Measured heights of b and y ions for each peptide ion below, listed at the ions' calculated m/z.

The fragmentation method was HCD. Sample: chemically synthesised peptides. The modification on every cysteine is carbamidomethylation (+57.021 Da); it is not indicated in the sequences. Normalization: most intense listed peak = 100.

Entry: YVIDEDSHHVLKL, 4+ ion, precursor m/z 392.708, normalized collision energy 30
132.102  42 y1
236.678  3 y4^2
260.197  97 y2
263.139  44 b2
278.505  5 y7^3
305.208  6 y5^2
373.281  24 y3
373.737  13 y6^2
376.223  6 b3
417.253  22 y7^2
472.349  14 y4
474.767  28 y8^2
491.250  8 b4
596.801  100 y10^2
609.408  22 y5
653.344  15 y11^2
746.467  5 y6
833.499  6 y7
948.526  10 y8

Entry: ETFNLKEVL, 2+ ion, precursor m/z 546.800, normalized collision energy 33
132.102  100 y1
231.098  21 b2
231.170  14 y2
367.198  8 b6^2
488.308  37 y4
601.392  24 y5
605.293  9 b5
715.435  16 y6
733.388  10 b6
862.430  35 b7
961.499  17 b8

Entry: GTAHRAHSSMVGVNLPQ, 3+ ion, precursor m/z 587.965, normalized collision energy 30
147.076  25 y1
244.129  100 y2
357.213  3 y3
453.220  3 b9^2
518.741  8 b10^2
523.274  1 b5
568.275  14 b11^2
594.311  1 b6
596.786  30 b12^2
646.320  17 b13^2
703.341  64 b14^2
731.370  4 b7
759.883  20 b15^2
818.402  1 b8
1036.474  2 b10
1135.542  2 b11

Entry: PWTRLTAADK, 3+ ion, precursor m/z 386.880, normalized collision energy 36
147.113  100 y1
262.140  67 y2
271.148  10 b4^2
284.139  14 b2
327.690  4 b5^2
333.177  19 y3
378.214  14 b6^2
385.187  1 b3
404.214  12 y4
413.732  5 b7^2
438.251  21 y8^2
505.262  10 y5
531.291  21 y9^2
541.288  8 b4
618.346  5 y6
654.372  3 b5
755.420  10 b6
774.447  8 y7
826.457  11 b7
875.495  11 y8

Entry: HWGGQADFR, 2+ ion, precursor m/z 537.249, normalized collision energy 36
175.119  14 y1
322.187  100 y2
324.146  33 b2
381.167  1 b3
437.214  2 y3
438.188  1 b4
508.251  2 y4
566.247  2 b5
636.310  2 y5
637.284  1 b6
693.331  7 y6
750.353  71 y7
752.311  7 b7
936.432  51 y8

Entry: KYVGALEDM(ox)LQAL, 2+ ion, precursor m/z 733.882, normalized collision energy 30
132.102  42 y1
203.139  71 y2
292.166  14 b2
331.198  22 y3
391.234  38 b3
438.727  13 b8^2
444.282  2 y4
448.255  5 b4
512.244  68 b9^2
519.293  73 b5
568.786  21 b10^2
632.377  45 b6
632.816  27 b11^2
668.334  51 b12^2
706.344  3 y6
761.419  35 b7
876.446  42 b8
1023.482  100 b9
1076.529  3 y10
1136.566  68 b10
1264.624  25 b11
1335.661  4 b12